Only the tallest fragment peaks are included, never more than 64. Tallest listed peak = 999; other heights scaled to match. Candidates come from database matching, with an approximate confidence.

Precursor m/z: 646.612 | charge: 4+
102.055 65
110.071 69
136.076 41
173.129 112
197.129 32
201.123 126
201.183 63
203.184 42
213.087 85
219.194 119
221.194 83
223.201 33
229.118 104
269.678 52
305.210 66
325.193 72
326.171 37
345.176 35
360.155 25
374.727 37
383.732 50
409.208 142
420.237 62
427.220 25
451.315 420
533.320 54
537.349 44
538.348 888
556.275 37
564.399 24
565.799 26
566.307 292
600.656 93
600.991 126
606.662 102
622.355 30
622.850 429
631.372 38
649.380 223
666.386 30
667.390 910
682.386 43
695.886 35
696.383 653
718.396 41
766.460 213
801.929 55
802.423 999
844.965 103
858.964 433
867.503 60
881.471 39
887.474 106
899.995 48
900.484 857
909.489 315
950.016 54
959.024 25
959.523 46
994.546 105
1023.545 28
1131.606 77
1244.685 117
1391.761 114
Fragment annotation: 451.315 y1, 538.348 y2, 269.678 y2++, 667.390 y3, 766.460 y4, 383.732 y4++, 867.503 y5, 420.237 b1, 533.320 b2, 718.396 b4, 881.471 b5, 994.546 b6, 1131.606 b7, 566.307 b7++, 1244.685 b8, 622.850 b8++, 1391.761 b9, 696.383 b9++, 802.423 b11++, 858.964 b12++, 909.489 b13++, 959.024 b14++, 1023.545 b15++, 649.380 y3-H2O, 325.193 y3-H2O++, 374.727 y4-H2O++, 900.484 b13-H2O++, 950.016 b14-H2O++, 173.129 internal TV-CO, 201.123 internal TV, 213.087 internal PD, 229.118 internal DI, 326.171 internal PDI, 360.155 internal FPD, 427.220 internal PDIT, 102.055 imm E, 110.071 imm H, 136.076 imm Y, 305.210 intact tag, 959.523 b14++ isotope
Matches:
* (itraq8)-DIANYLHIFPDITVESK(itraq8) [99%]
Mods: an iTRAQ 8-plex tag on the N-terminus and an iTRAQ 8-plex tag on K17
Elemental formula: C105[13C]14H187N27[15N]2O34
Theoretical neutral mass: 2582.4206 Da
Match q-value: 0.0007
Taxon: Phaeodactylum tricornutum
Measured neutral mass: 2582.419 Da
Residues whose order the peaks leave open: A3-N4, P10-D11

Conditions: Species of origin: Phaeodactylum tricornutum. Sample conditions: material: cells. The digest was prepared with trypsin. Instrument: LTQ Orbitrap Velos.